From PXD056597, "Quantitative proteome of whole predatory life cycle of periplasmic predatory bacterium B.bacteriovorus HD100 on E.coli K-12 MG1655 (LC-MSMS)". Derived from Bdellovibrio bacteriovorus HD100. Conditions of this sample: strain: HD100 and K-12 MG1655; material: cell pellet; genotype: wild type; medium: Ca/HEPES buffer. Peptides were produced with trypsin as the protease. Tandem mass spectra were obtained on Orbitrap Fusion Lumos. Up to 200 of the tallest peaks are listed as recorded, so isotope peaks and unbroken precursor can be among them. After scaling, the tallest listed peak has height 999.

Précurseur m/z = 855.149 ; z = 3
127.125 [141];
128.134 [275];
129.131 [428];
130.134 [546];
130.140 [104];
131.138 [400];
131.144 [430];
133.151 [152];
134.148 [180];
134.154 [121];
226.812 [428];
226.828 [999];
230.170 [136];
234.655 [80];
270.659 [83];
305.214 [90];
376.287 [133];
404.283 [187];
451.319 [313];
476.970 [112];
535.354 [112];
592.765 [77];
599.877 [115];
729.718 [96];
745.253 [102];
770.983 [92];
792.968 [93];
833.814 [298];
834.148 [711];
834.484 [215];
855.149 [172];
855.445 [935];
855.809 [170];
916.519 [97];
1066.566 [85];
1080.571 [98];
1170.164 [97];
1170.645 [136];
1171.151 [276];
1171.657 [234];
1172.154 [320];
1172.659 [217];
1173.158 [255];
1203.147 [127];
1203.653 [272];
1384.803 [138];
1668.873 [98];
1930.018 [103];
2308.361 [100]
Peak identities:
  451.32 y1 +K[TMTpro]
  535.35 y3++ +WK[TMTpro]
  599.88 y4++ +E
  1384.80 y6 +AD
  792.97 y8++ +TV
  404.28 b1 +[TMTpro]-V
  1080.57 b7
  376.29 a1
  833.81 precursor-CH4SO+++
  855.15 precursor+++
  305.21 whole tag
  127.13 reporter ion
  128.13 reporter ion
  129.13 reporter ion
  130.13 reporter ion
  130.14 reporter ion
  131.14 reporter ion
  131.14 reporter ion
  133.15 reporter ion
  134.15 reporter ion
  134.15 reporter ion
  834.15 precursor-CH4SO+++ isotope
  834.48 precursor-CH4SO+++ 2nd isotope
Potential peptides: {"[TMTpro]-VM[Oxidation]EIADTVADEWK[TMTpro]K[TMTpro]": 0.99}
Calculated mass: 2562.4185 Da
Intensity explained: 49%
Bonds covered: 7 of 13
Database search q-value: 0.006
From protein: Uncharacterized protein (Bd1327, Q6MND1)
Residues: 132-145
Species: Bdellovibrio bacteriovorus
Precursor neutral mass: 2562.425 Da